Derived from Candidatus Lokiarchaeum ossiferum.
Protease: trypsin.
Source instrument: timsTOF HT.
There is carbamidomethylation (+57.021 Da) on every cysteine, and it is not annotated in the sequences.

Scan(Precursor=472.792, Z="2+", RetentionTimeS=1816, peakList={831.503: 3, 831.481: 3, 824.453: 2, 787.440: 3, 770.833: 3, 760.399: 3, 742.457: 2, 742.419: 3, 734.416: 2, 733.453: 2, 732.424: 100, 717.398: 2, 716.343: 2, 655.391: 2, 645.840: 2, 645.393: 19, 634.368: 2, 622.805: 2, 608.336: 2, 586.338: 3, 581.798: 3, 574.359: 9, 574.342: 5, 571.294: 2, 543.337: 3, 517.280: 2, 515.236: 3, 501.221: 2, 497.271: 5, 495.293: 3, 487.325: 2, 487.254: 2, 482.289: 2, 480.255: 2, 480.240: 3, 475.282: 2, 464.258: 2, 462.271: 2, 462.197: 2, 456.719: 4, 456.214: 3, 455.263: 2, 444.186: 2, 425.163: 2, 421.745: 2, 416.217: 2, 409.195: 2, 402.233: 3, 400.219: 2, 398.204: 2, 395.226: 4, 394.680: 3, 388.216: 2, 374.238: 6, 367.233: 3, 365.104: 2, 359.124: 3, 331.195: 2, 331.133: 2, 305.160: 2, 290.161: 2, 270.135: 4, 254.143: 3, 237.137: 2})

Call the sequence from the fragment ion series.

Precursor: m/z 472.792; charge: 2+; neutral mass: 943.569 Da.

We read the y series from the C-terminus, starting from water plus a proton (19.018):
y? 374.238: +355.220 = an open gap
y? 487.325: +113.087 = L/I
y? 574.359: +87.034 = S
y? 645.393: +71.034 = A
y? 732.424: +87.031 = S
y? 831.503: +99.079 = V
The last y ion falls 113.07 short of MH+, which corresponds to L/I

These steps get as far as LVSASL<gap 355.220>, leaving the gaps open. Read L as L or I.

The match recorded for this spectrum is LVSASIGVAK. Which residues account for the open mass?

355.220 Da is GVAK, whose residues add up to 355.222.
The whole peptide comes to 943.570 Da, against 943.569 measured.

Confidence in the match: very high
Interpreted peaks:
y(8): 732.424
y(7): 645.393
y(6): 574.359
y(4): 374.238
y(9): 831.503
y(5): 487.325